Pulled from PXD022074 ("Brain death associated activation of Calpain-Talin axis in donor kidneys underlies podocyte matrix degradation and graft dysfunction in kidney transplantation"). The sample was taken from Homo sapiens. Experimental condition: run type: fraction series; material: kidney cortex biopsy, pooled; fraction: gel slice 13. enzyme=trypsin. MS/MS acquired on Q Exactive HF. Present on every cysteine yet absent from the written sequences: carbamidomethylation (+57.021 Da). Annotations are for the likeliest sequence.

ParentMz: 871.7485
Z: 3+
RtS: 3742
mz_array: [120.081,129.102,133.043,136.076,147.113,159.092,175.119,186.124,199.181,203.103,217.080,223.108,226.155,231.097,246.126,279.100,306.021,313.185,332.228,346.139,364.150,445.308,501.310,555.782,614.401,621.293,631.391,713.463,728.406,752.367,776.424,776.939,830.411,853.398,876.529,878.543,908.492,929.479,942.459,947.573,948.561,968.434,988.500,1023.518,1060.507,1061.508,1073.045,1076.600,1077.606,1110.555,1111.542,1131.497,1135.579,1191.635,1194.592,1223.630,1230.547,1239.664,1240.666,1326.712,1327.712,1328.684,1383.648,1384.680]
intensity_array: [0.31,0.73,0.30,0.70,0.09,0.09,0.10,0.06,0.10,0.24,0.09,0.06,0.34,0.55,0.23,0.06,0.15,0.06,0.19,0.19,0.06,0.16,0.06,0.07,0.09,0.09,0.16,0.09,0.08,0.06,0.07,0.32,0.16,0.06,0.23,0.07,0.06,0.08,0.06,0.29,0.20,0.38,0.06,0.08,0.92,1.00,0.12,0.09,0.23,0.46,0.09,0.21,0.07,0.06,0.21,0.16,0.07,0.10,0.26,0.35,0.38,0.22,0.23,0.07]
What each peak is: y_1 +K at 147.113; y_3 +GK at 332.228; y_4 +L at 445.308; y_5 +W at 631.391; y_7 +NY at 908.492; y_8 +D at 1023.518; y_9 +S at 1110.555; y_9^2+ at 555.782; y_10 +I at 1223.630; y_11 +C at 1383.648; b_2 +DT at 217.080; b_3 +F at 364.150; b_7 at 853.398; b_8 +D at 968.434; b_9 +Y at 1131.497; b_10 +V at 1230.547; y_1-18 at 129.102; b_3-18 at 346.139; b_5-18 at 621.293; imm F at 120.081; imm C(cam) at 133.043; imm Y at 136.076; imm W at 159.092
Matches:
  DTFFKDVDYVCISDNYWLGKK, 0.99
Calculated monoisotopic mass: 2612.2257 Da
Order not fixed by the main ion series: D1-T2, F4-V7, N15-Y16, G19-K20
Probable second peptide in the scan: TEISFRPNDPKSYEAYVLNIVR, charge 3, m/z 871.12; its peaks: y_1 at 175.119; b_2 at 231.097; y_4 at 501.310; y_6 at 713.463; y_7 at 876.529; b_9 at 1060.507; y_9 at 1076.600; y_10 at 1239.664